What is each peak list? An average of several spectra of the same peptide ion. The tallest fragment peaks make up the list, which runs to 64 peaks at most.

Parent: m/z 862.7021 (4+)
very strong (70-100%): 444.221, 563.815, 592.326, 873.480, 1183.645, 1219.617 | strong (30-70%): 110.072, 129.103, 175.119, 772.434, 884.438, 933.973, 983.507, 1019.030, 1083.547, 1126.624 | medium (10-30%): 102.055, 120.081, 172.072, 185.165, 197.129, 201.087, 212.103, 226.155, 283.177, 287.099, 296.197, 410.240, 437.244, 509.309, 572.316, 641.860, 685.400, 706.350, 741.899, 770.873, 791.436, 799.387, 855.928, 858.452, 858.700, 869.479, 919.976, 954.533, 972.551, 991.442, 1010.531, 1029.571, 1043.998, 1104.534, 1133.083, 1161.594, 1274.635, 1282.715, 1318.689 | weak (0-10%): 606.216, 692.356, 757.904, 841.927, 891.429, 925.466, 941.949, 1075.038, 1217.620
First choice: NGDFGDKTGVILGHEGIGVVAEVGPGVTSLKPGDR, very strong
Elemental formula: C150H243N43O50; Theoretical neutral mass: 3446.7794 Da; Matched intensity: 82%; Source protein: Alcohol dehydrogenase, propanol-preferring (adhP, P39451); Protein's organism: Escherichia coli
What each peak is:
- 102.055: imm(E)
- 110.072: imm(H)
- 120.081: imm(F)
- 172.072: b2
- 175.119: y1
- 201.087: internal-AE
- 212.103: internal-GPG
- 226.155: internal-KP
- 283.177: internal-KPG
- 287.099: b3
- 437.244: y8++
- 444.221: y4
- 563.815: y11++
- 572.316: y5
- 592.326: y12++
- 606.216: b6
- 641.860: y13++
- 685.400: y6
- 706.350: b14++
- 741.899: y15++
- 770.873: b15++
- 772.434: y7
- 791.436: y16++
- 799.387: b16++
- 855.928: b17++
- 858.452: precursor-NH3++++
- 858.700: precursor-NH3++++ isotope
- 869.479: y18++
- 873.480: y8
- 884.438: b18++
- 925.466: b19-NH3++
- 933.973: b19++
- 954.533: y20++
- 972.551: y9
- 983.507: b20++
- 991.442: b10
- 1019.030: b21++
- 1029.571: y10
- 1075.038: b22-NH3++
- 1083.547: b22++
- 1104.534: b11
- 1126.624: y11
- 1133.083: b23++
- 1161.594: b24++
- 1183.645: y12
- 1217.620: b12
- 1274.635: b13
- 1282.715: y13

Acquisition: The sample was obtained from Escherichia coli. MS2 fragmentation method: HCD.